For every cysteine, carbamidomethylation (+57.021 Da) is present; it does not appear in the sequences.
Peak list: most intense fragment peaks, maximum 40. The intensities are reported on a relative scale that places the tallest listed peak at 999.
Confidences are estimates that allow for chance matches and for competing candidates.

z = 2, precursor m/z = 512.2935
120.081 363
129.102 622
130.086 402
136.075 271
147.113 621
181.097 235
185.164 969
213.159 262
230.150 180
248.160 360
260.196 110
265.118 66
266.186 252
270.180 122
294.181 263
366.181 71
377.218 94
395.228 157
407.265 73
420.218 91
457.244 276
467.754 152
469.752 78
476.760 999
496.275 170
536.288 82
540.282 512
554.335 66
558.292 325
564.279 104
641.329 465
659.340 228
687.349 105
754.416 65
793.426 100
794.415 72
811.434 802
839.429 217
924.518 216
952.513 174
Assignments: nothing assigned
Peptide: no reliable match

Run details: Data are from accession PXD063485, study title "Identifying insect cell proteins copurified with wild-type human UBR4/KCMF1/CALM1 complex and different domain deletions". The sample comes from Trichoplusia ni. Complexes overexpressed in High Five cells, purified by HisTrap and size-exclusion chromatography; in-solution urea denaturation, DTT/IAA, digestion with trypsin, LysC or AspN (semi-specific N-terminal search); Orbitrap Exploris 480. Recorded for this sample: strain: High Five cells; material: purified recombinant human UBR4/KCMF1/CALM1 complex with copurified insect proteins; extract: HisTrap affinity and size-exclusion purification. The enzyme used for digestion was trypsin. Fragment spectra were generated by HCD and measured on Orbitrap Exploris 480.